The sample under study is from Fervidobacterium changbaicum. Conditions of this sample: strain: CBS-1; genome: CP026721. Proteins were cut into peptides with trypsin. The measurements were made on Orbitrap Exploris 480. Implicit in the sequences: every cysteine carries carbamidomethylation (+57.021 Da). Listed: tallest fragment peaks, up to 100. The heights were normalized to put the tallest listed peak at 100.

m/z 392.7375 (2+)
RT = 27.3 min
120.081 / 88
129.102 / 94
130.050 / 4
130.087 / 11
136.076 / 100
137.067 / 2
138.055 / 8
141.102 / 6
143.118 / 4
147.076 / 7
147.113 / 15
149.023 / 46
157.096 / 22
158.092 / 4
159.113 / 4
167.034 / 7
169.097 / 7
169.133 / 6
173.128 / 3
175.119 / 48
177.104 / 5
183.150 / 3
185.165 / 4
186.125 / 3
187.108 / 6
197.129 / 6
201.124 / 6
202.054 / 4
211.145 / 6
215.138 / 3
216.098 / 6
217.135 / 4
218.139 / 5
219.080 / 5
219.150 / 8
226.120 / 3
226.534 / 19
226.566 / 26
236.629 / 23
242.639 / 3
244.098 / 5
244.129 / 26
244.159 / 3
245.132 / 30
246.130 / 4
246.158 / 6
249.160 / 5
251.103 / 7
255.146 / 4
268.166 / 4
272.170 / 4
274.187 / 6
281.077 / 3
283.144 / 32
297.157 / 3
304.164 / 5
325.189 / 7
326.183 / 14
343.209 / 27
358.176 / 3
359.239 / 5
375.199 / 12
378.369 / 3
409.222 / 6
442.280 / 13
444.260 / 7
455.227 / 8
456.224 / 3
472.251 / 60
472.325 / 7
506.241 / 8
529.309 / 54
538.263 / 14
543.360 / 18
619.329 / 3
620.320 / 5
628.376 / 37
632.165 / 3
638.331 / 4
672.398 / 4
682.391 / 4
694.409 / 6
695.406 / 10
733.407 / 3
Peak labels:
175.119,y1 +R
246.158,y2 +A
343.209,y3 +P
442.280,y4 +V
529.309,y5 +S
628.376,y6 +V
157.096,b2 +GV
158.092,y1-NH3
326.183,y3-NH3
325.189,b4-H2O
129.102,a2
268.166,internal VPA
First choice: GVVSVPAR [0.99]
PTMs: none
Mass error: +0.2 ppm
Matched intensity: 29%
Bonds covered: 6 of 7
Source protein: M42 family peptidase (CBS1_04250, A0ABX5QRI4)
Position in protein: 298-305
Protein's organism: Fervidobacterium changbaicum
Cleavage: one end was not made by the enzyme
Order not fixed by the main ion series: G1-V2